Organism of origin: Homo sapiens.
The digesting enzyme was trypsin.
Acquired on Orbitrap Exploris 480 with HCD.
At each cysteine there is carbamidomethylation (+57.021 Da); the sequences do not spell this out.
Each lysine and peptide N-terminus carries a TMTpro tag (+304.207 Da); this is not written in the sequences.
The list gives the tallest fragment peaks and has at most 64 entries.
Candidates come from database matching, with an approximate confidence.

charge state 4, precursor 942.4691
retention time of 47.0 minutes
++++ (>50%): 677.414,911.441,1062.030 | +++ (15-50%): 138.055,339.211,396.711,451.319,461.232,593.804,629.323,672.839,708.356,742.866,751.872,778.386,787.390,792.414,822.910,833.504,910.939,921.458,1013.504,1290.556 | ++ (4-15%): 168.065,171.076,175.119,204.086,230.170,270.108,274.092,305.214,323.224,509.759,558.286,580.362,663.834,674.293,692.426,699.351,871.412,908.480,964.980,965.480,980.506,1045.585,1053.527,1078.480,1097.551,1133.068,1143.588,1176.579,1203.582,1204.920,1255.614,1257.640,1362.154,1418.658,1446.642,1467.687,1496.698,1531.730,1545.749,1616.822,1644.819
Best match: RSEDEPPAASASAAPPPQRDEEEPDGVPEK
Chance of being right: 0.99
Runners-up: n/a
Mods: only the fixed ones
Chemical formula: C147[13C]14H254N40[15N]4O59
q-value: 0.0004
Species: Homo sapiens
Measured neutral mass: 3765.847 Da
Peak labels:
  270.108 int. PDG
  305.214 cleaved tag
  339.211 y3(2+)
  396.711 b4(2+)
  451.319 y1
  461.232 b5(2+)
  509.759 b6(2+)
  558.286 b7(2+)
  580.362 y2
  593.804 b8(2+)
  629.323 b9(2+)
  663.834 b10-18(2+)
  672.839 b10(2+)
  677.414 y3
  699.351 b11-18(2+)
  708.356 b11(2+)
  742.866 b12-18(2+)
  751.872 b12(2+)
  778.386 b13-18(2+)
  787.390 b13(2+)
  792.414 b4
  822.910 b14(2+)
  833.504 y5
  911.441 b16-17(2+)
  921.458 b5
  964.980 y14(2+)
  965.480 y14(2+) isotope
  1013.504 y15(2+)
  1045.585 y7
  1053.527 y16-17(2+)
  1062.030 y16(2+)
  1097.551 y17(2+)
  1133.068 y18(2+)
  1176.579 y19(2+)
  1203.582 y20-17(2+)
  1255.614 y21(2+)
  1257.640 b9
  1467.687 b25(2+)
  1616.822 a14
  1644.819 b14